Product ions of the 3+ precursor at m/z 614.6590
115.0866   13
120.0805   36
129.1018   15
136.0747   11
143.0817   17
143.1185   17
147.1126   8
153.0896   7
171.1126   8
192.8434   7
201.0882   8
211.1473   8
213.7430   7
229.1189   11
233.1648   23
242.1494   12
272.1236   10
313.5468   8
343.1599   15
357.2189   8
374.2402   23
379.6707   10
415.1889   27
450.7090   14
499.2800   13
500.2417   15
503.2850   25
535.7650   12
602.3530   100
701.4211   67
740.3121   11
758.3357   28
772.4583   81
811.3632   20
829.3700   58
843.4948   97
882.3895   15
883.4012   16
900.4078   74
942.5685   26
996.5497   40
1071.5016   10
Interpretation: AASQEAAEAAVAAVVENLK - high, 99%
Mods: none | Precursor mass error: +1.1 ppm | Intensity explained: 72% | Bond coverage: 11 of 18 | Neutral mass: 1840.955 Da | Order not fixed by the main ion series: S3-E8, N17-L18
Fragment annotation: 147.1126 -> y1, 374.2402 -> y3, 503.2850 -> y4, 602.3530 -> y5, 701.4211 -> y6, 772.4583 -> y7, 843.4948 -> y8, 942.5685 -> y9, 143.0817 -> b2, 758.3357 -> b8, 829.3700 -> b9, 900.4078 -> b10, 129.1018 -> y1-H2O, 811.3632 -> b9-H2O, 882.3895 -> b10-H2O, 115.0866 -> a2, 143.1185 -> int AV-CO, 171.1126 -> int AV, 201.0882 -> int EA, 229.1189 -> int VE, 242.1494 -> int AAV, 272.1236 -> int EAA, 343.1599 -> int VEN

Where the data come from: The sample material stems from Toxoplasma gondii ME49. Conditions of this sample: strain: ME49; extract: in-gel tryptic digest. Proteins were subjected to digestion with trypsin. Source instrument: Orbitrap Eclipse.